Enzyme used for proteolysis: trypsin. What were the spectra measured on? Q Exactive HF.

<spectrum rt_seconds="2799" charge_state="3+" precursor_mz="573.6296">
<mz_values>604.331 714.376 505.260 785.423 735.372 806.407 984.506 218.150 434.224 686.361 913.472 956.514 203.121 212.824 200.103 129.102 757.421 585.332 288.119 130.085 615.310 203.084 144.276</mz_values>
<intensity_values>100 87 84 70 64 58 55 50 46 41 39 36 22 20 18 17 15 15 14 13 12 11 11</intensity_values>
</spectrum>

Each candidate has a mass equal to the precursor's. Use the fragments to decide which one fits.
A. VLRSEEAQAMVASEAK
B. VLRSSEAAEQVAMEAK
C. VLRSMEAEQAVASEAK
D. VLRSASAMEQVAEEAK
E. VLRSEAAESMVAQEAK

(A)

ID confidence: confident, 99%
Fragment ions: y1-H2O at 129.102, y1-NH3 at 130.085, int AQ at 200.103, int AM at 203.084, y2 at 218.150, int ASE at 288.119, y4 at 434.224, y5 at 505.260, b5 at 585.332, y6 at 604.331, b6 at 714.376, y7 at 735.372, a7 at 757.421, b7 at 785.423, y8 at 806.407, b8 at 913.472, a9 at 956.514, b9 at 984.506